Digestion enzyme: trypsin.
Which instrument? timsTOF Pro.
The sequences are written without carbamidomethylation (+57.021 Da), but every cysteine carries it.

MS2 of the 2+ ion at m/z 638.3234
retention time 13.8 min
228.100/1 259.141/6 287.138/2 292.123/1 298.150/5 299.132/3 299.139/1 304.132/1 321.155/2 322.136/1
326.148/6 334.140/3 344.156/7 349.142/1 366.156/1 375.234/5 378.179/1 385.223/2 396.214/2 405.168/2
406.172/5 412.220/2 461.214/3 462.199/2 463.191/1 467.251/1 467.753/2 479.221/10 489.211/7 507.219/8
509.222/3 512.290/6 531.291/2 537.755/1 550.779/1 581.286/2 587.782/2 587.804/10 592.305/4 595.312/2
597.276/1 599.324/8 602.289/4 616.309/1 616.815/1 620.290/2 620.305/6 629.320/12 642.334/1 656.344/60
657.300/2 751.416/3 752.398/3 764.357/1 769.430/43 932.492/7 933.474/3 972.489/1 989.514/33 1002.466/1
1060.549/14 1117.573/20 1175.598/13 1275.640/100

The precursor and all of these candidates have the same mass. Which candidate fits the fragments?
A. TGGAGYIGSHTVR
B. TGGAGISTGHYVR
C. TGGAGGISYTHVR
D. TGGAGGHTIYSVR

Candidate A.

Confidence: secure
Peaks accounted for: a4 = 259.141, b4 = 287.138, b5-H2O = 326.148, b5 = 344.156, y3 = 375.234, y7++ = 385.223, a6 = 479.221, b6-H2O = 489.211, b6 = 507.219, y4 = 512.290, y11-NH3++ = 550.779, y12++ = 587.804, a7 = 592.305, y5 = 599.324, b7-H2O = 602.289, b7 = 620.305, precursor-H2O++ = 629.320, y6 = 656.344, y7-H2O = 751.416, y7-NH3 = 752.398, b9 = 764.357, y7 = 769.430, y8 = 932.492, y9-NH3 = 972.489, y9 = 989.514, b11 = 1002.466, y10 = 1060.549, y11 = 1117.573, precursor = 1275.640